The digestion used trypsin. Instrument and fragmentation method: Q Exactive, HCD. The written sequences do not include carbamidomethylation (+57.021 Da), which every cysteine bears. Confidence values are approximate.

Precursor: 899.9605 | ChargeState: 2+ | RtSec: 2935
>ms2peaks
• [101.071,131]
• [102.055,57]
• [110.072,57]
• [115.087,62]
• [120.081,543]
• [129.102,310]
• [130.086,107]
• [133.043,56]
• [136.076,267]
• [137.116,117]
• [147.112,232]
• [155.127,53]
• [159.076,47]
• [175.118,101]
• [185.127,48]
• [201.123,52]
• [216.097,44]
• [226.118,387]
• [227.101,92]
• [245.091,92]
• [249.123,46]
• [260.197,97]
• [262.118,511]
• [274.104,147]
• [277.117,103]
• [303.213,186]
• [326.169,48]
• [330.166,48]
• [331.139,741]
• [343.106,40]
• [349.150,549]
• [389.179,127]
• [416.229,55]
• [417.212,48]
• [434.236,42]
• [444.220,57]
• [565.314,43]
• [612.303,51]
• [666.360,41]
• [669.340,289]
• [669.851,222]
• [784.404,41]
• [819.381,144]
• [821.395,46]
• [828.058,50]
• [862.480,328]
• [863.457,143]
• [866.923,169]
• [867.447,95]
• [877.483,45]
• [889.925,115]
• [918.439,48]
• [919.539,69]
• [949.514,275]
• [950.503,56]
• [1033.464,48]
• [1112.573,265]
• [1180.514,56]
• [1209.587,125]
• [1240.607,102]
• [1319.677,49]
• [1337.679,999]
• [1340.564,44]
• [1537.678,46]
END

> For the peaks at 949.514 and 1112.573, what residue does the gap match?
Here the gap is 163.059, a match for tyrosine (Y) with its residue mass of 163.063.

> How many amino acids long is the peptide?
Residue count: 15.

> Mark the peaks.
mz,ion
147.11,y1
303.21,y2
565.31,y4
666.36,y5
862.48,y7
949.51,y8
1112.57,y9
1240.61,y10
1337.68,y11
669.34,y11(2+)
262.12,b2
349.15,b3
129.10,y1-H2O
130.09,y1-NH3
612.30,y10-NH3(2+)
1319.68,y11-H2O
245.09,b2-NH3
331.14,b3-H2O
444.22,b4-H2O
201.12,int. SL
226.12,int. PQ
249.12,int. TF
389.18,int. PQY
101.07,immonium Q
120.08,immonium F
136.08,immonium Y

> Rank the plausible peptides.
{"FNSLPQYSPVTFDRK": 0.99}